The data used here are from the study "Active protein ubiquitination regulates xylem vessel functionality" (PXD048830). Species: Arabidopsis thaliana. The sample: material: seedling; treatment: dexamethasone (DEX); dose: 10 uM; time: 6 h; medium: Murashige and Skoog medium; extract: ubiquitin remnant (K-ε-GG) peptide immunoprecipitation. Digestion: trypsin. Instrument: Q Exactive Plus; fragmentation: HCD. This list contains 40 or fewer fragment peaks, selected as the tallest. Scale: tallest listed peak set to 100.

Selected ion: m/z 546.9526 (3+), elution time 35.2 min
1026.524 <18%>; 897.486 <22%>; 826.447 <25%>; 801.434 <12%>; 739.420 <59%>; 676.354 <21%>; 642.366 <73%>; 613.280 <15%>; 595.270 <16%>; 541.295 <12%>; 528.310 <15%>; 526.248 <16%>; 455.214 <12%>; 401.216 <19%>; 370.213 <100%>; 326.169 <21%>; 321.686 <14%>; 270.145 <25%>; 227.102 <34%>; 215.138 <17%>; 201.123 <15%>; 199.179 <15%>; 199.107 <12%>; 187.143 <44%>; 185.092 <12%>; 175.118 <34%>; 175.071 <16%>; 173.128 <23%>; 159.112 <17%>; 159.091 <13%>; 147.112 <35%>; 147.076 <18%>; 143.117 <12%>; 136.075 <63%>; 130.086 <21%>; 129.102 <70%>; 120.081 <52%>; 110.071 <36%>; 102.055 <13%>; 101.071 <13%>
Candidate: SSLPEVEASPPAGK(+114.04)R (very strong, 99%)
Modifications: a diglycine remnant of ubiquitin on K14
Elemental formula: C69H115N21O25
Calculated monoisotopic mass: 1637.8373 Da
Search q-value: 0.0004
Measured neutral mass: 1637.836 Da
Assigned peaks: 370.213 y6^2+, 642.366 y5, 739.420 y6, 175.118 y1, 826.447 y7, 270.145 b3-H2O, 897.486 y8, 676.354 y12^2+, 326.169 int. PEV, 1026.524 y9, 147.076 a2, 175.071 b2, 526.248 int. PEVEA, 613.280 int. PEVEAS, 321.686 y5^2+, 102.055 immonium E, 455.214 int. PEVE